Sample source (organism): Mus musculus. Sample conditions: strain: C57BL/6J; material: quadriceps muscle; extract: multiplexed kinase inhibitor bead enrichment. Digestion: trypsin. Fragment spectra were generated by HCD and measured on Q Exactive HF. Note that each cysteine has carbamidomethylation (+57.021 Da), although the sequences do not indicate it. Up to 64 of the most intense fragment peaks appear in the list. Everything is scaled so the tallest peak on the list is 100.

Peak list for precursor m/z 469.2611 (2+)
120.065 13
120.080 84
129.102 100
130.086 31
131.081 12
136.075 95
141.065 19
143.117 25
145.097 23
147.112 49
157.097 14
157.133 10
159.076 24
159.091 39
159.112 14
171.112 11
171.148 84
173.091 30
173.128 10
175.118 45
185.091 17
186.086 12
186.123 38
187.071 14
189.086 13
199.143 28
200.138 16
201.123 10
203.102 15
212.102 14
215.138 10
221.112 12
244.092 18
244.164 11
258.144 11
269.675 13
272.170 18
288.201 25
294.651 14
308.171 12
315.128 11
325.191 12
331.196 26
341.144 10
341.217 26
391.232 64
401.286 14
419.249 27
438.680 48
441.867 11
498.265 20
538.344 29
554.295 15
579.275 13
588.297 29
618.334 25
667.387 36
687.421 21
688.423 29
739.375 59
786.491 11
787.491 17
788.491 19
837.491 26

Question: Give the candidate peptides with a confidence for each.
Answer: VVANYPFK - good

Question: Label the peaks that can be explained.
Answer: 120.080 Imm-F | 129.102 y1-H2O+ | 130.086 y1-NH3+ | 136.075 Imm-Y | 147.112 y1+ | 171.148 a2+ | 199.143 b2+ | 391.232 y3+ | 554.295 y4+ | 739.375 y6+

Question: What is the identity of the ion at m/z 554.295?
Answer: That peak, m/z 554.295, is y4+: the last 4 residues (YPFK), charge 1+.

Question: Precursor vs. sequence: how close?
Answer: Error +0.8 ppm vs. calculated m/z 469.2607.